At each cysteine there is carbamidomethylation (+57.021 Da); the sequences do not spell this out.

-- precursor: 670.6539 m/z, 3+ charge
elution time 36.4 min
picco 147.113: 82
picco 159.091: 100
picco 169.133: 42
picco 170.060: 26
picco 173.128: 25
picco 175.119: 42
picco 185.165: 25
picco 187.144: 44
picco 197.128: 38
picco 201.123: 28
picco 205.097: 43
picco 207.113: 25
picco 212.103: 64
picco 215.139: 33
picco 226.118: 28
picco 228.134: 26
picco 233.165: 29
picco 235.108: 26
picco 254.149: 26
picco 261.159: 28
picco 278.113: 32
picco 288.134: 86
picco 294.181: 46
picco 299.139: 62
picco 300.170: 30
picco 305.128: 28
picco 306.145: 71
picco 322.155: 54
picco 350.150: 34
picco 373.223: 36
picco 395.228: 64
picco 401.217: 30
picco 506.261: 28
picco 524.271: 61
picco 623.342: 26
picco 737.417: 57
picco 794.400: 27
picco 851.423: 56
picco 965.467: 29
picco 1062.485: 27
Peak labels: [(147.11, "y1"), (159.09, "immonium W"), (187.14, "internal-TI-CO"), (197.13, "internal-TI-H2O"), (205.10, "b2"), (215.14, "internal-TI"), (278.11, "internal-YN"), (288.13, "b3-H2O"), (294.18, "y2"), (300.17, "internal-IW"), (306.15, "b3"), (322.16, "internal-WY-CO"), (350.15, "internal-WY"), (395.23, "y3"), (401.22, "b4-H2O"), (506.26, "y4-H2O"), (524.27, "y4"), (623.34, "y5"), (794.40, "y7"), (851.42, "y8"), (965.47, "y9"), (1062.49, "y10-NH3")]
Match: FGTIWYYNNGGNVETFK
Reliability: very strong
Calculated monoisotopic mass: 2008.9319 Da
Error: +3.9 ppm
Cleavages seen: 10 of 16
Order not shown by the fragments: F1-G2, I4-N8, G11-N12

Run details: Peptides were generated by digestion with trypsin. How were the spectra acquired? On Q Exactive, using HCD.